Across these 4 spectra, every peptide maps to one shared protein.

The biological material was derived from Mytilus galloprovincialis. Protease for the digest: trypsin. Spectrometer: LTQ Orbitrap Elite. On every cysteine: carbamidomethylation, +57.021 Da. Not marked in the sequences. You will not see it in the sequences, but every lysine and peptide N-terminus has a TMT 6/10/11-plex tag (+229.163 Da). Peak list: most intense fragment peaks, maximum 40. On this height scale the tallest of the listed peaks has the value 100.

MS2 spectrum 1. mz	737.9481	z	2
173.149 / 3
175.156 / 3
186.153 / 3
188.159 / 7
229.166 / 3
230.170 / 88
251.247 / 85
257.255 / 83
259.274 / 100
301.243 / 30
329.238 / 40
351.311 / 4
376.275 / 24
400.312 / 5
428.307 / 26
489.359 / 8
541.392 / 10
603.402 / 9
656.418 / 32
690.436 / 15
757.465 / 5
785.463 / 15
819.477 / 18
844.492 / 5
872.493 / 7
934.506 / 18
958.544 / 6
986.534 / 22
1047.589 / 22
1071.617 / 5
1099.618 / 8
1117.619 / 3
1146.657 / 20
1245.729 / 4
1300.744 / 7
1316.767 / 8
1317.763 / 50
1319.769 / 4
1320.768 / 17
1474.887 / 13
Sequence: VVIDESNIK, 0.99
Peaks accounted for:
230.170 → cleaved tag
301.243 → a_1
329.238 → b_1
376.275 → y_1
400.312 → a_2
428.307 → b_2
489.359 → y_2
541.392 → b_3
603.402 → y_3
656.418 → b_4
690.436 → y_4
757.465 → a_5
785.463 → b_5
819.477 → y_5
844.492 → a_6
872.493 → b_6
934.506 → y_6
958.544 → a_7
986.534 → b_7
1047.589 → y_7
1071.617 → a_8
1099.618 → b_8
1146.657 → y_8
1474.887 → p

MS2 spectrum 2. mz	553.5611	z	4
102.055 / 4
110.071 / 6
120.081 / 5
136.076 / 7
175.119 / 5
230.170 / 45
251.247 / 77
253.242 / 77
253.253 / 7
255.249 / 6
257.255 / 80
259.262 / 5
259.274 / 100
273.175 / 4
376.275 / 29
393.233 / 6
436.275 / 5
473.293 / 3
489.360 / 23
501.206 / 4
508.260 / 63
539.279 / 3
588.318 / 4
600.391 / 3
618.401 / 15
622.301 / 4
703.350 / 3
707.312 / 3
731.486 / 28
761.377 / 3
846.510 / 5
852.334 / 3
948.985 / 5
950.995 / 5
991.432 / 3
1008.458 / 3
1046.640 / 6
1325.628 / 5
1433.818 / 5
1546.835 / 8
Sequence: YDNRDDKDLEIK, 0.99
Peaks accounted for:
102.055 → Imm-E
136.076 → Imm-Y
230.170 → cleaved tag
376.275 → y_1
393.233 → b_1
489.360 → y_2
501.206 → int. DNRD
508.260 → b_2
588.318 → int. DDK
600.391 → y_3-H2O
618.401 → y_3
622.301 → b_3
703.350 → int. DDKD
731.486 → y_4
761.377 → b_4-NH3
846.510 → y_5
991.432 → b_6-NH3
1008.458 → b_6
1433.818 → y_8

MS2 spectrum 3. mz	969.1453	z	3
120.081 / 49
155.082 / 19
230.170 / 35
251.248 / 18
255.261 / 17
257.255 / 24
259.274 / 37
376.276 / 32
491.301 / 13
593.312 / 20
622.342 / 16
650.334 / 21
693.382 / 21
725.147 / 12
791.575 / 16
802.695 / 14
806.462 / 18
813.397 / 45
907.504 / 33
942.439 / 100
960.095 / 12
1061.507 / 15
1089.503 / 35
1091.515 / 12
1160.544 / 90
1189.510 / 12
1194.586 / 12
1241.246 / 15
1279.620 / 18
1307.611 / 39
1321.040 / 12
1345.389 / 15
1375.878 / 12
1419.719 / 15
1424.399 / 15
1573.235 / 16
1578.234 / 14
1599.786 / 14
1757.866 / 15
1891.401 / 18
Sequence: TFDGYEFAFPGLCTYTLAMDK, 0.99
Peaks accounted for:
120.081 → Imm-F
155.082 → int. PG
230.170 → cleaved tag
376.276 → y_1
491.301 → y_2
593.312 → b_3
622.342 → y_3
650.334 → b_4
693.382 → y_4
806.462 → y_5
813.397 → b_5
907.504 → y_6
942.439 → b_6
1061.507 → a_7
1089.503 → b_7
1160.544 → b_8
1279.620 → a_9
1307.611 → b_9

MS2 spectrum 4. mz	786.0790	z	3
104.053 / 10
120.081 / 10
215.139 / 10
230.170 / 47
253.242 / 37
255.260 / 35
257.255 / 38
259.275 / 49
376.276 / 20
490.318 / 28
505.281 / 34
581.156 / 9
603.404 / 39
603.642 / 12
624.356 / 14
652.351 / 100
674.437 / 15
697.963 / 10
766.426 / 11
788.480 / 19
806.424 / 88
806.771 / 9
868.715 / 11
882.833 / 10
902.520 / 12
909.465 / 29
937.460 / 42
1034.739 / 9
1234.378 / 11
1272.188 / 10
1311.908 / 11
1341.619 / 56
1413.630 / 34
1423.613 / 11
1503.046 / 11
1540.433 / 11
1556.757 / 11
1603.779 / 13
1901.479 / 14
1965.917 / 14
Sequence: TSSFPGMSTTDINNALNK, 0.99
Peaks accounted for:
104.053 → Imm-M
120.081 → Imm-F
230.170 → cleaved tag
376.276 → y_1
490.318 → y_2
505.281 → b_3
603.404 → y_3
624.356 → a_4
652.351 → b_4
674.437 → y_4
788.480 → y_5
806.424 → b_6
902.520 → y_6
909.465 → a_7
937.460 → b_7
1341.619 → b_11

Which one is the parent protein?
SCO-spondin (MGAL_10B040589, A0A8B6DPQ0).